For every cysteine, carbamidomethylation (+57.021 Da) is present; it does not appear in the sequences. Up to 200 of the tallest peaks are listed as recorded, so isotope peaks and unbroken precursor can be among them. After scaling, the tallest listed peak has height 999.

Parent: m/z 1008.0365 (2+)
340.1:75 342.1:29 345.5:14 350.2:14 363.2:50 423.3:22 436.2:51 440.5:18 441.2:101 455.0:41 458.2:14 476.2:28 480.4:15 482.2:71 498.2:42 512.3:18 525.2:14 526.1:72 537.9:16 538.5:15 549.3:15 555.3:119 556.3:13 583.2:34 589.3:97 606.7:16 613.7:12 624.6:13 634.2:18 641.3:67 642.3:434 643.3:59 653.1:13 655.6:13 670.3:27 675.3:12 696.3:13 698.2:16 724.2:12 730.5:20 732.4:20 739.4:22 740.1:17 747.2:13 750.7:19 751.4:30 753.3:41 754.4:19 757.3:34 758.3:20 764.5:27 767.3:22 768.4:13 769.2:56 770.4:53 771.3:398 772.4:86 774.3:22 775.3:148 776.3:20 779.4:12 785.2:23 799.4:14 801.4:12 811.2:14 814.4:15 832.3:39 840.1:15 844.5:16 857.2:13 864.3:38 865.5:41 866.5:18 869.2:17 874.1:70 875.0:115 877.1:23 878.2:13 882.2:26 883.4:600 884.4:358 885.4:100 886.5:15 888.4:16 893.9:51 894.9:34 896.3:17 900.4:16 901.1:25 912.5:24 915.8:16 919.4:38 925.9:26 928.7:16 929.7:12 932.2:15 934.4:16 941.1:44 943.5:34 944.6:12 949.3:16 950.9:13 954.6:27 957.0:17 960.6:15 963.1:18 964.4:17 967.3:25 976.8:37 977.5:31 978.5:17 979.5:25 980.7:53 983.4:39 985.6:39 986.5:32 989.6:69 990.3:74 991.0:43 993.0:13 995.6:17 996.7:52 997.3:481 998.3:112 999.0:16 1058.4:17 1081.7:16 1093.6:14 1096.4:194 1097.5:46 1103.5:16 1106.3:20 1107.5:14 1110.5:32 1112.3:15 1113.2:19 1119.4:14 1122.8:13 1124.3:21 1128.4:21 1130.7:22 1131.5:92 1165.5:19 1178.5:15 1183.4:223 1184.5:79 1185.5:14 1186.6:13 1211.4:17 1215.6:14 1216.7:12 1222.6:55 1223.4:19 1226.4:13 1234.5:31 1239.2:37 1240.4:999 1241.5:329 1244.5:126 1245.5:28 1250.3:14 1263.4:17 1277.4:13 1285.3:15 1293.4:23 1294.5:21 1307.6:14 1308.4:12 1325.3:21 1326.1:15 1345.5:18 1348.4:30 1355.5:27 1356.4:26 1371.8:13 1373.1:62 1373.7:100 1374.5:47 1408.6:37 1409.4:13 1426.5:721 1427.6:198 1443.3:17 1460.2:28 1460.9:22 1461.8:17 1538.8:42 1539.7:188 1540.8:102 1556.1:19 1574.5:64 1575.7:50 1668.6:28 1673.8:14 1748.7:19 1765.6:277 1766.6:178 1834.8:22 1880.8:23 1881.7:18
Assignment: K[+6.0201]DPELWGSVLLESNPYR[+6.0201] [99%]
Calculated monoisotopic mass: 2014.0562 Da | Mass error: +1.1 ppm | Matched intensity: 62% | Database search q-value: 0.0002 | Precursor neutral mass: 2014.058 Da
Labelled peaks: y3 at 441.2, y4 at 555.3, y5 at 642.3, y6 at 771.3, y8 at 997.3, y9 at 1096.4, y10 at 1183.4, y11 at 1240.4, y12 at 1426.5, y13 at 1539.7, y14 at 1668.6, y15 at 1765.6, y15 2+ at 883.4, y16 at 1880.8, b4 at 476.2, b5 at 589.3, b6 at 775.3, b7 at 832.3, b8 at 919.4, b10 at 1131.5, b11 at 1244.5, b12 at 1373.7, b16 at 1834.8, y6-H2O at 753.3, y8-H2O at 979.5, y11-H2O at 1222.6, y12-H2O at 1408.6, b6-H2O at 757.3, y4 isotope at 556.3, y5 isotope at 643.3, y6-H2O isotope at 754.4, y6 isotope at 772.4, b6 isotope at 776.3, y8 isotope at 998.3, y9 isotope at 1097.5, y10 isotope at 1184.5, y11 isotope at 1241.5, b11 isotope at 1245.5, b12 isotope at 1374.5, y12-H2O isotope at 1409.4, y12 isotope at 1427.6, y13 isotope at 1540.8, y15 isotope at 1766.6, y16 isotope at 1881.7

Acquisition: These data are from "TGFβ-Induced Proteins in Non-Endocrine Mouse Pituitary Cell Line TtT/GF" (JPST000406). Sample organism: Mus musculus. For digestion, trypsin was used. Tandem mass spectra were obtained on LTQ Orbitrap. Fragments were measured at unit resolution, so match them within 0.5 m/z.